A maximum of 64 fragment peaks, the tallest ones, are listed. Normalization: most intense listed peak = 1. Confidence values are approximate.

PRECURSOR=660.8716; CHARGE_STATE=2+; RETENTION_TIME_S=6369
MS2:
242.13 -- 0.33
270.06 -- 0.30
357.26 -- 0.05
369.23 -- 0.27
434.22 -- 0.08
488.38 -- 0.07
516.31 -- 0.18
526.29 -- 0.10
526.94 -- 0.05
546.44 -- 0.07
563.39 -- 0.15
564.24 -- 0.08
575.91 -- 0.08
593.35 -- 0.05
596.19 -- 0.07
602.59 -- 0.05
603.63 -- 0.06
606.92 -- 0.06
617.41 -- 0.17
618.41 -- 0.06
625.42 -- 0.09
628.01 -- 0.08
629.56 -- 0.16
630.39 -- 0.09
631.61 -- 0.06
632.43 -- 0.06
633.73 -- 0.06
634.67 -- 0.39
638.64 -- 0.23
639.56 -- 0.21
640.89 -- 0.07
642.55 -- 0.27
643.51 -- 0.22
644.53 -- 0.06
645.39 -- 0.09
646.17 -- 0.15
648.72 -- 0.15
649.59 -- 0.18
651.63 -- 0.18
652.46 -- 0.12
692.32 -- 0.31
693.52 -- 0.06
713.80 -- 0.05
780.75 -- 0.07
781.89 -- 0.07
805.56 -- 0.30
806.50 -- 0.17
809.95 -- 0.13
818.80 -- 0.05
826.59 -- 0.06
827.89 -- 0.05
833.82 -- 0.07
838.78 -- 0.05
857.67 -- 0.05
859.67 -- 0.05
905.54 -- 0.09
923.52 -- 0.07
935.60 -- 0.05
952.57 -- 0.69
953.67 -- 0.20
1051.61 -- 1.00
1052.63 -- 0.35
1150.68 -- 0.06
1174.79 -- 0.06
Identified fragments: 434.22 (y3 +MRK), 563.39 (y4 +E), 692.32 (y5 +E), 805.56 (y6 +I), 952.57 (y7 +F), 1051.61 (y8 +V), 526.29 (y8^2+), 1150.68 (y9 +V), 575.91 (y9^2+), 270.06 (b2 +[Carbamidomethyl]-IV), 369.23 (b3 +V), 516.31 (b4 +F), 629.56 (b5 +I), 1174.79 (b9), 546.44 (y4-NH3), 935.60 (y7-NH3), 242.13 (a2), 488.38 (a4), 630.39 (b5 isotope), 806.50 (y6 isotope), 953.67 (y7 isotope), 1052.63 (y8 isotope)
Putative peptide: [Carbamidomethyl]-IVVFIEEMRK (0.90)
Modifications: carbamidomethylation on the N-terminus
Explained intensity: 54%
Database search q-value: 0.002
Species: Bacillus subtilis
Observed mass: 1319.729 Da

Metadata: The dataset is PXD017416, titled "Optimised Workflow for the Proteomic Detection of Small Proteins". Organism: Bacillus subtilis subsp. subtilis str. 168. Conditions of this sample: strain: 168 trp+; material: cells; extract: Lys-C digest; method: LTQ Orbitrap Elite, CID. The fragments were produced by CID. Fragment m/z values are accurate only to about 0.5.